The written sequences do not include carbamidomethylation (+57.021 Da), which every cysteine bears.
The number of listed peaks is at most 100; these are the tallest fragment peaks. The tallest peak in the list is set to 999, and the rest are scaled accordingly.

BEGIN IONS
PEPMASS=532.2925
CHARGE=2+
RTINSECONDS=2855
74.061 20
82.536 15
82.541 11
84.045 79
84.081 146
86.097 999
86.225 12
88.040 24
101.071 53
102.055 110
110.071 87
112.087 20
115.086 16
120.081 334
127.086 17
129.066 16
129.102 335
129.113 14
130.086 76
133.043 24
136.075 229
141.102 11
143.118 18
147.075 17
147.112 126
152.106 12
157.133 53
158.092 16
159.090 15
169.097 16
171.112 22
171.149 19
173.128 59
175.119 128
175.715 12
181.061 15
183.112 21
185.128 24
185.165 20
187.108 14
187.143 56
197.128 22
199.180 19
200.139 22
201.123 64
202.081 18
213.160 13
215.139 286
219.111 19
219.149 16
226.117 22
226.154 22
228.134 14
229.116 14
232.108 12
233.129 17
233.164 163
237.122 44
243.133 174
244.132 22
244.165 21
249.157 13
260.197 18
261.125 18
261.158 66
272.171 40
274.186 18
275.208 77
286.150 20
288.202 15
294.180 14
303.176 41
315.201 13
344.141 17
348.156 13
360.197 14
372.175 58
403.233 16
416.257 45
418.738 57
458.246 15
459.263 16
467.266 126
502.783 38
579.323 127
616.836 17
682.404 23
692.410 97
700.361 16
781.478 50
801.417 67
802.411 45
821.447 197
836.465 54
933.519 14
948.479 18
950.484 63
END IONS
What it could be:
#1 LEELYIQR: 99%
Mods: none
Bonds covered: 7 of 7
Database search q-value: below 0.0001
Order not fixed by the main ion series: none
Fragment annotation: 84.045 [E-H2O immonium]; 86.097 [L/I immonium]; 101.071 [Q immonium]; 102.055 [E immonium]; 112.087 [R-NH3 immonium]; 129.113 [R immonium]; 136.075 [Y immonium]; 158.092 [y1-NH3]; 175.119 [y1]; 215.139 [a2]; 243.133 [b2]; 286.150 [y2-NH3]; 303.176 [y2]; 372.175 [b3]; 416.257 [y3]; 579.323 [y4]; 692.410 [y5]; 821.447 [y6]; 950.484 [y7]

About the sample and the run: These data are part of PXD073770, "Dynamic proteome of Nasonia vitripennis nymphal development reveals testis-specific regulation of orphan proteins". Biological source: Nasonia vitripennis. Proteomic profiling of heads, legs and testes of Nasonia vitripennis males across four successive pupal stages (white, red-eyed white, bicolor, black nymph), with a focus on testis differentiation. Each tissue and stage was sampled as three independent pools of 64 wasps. Proteins were subjected to digestion with trypsin. Spectrometer: Q Exactive HF.